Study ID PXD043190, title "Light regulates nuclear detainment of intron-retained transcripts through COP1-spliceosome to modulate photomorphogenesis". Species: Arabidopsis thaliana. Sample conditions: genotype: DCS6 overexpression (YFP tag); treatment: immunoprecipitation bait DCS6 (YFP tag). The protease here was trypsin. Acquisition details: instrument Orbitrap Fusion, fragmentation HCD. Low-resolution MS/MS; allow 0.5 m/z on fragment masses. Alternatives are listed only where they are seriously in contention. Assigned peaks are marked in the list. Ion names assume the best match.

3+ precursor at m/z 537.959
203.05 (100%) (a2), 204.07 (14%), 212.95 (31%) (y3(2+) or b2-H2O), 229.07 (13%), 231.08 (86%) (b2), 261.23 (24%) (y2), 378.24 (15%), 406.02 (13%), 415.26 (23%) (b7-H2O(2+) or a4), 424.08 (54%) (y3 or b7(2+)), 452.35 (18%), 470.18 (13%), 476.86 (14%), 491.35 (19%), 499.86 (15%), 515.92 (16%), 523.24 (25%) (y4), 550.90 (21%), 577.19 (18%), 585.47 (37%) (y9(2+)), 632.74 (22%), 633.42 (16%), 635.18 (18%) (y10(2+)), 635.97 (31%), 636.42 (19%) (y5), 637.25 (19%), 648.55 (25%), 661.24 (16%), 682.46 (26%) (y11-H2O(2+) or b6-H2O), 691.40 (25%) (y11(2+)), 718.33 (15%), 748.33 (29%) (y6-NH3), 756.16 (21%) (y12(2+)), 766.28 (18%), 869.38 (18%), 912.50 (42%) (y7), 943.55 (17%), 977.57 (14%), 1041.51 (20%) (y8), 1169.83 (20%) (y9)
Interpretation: TEIVKEFELVYNK, probability 0.99
PTMs: none | Calculated monoisotopic mass: 1610.8556 Da | Bonds covered: 9 of 12 | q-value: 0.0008 | Protein's organism: Arabidopsis thaliana | Termini: one end was not made by the enzyme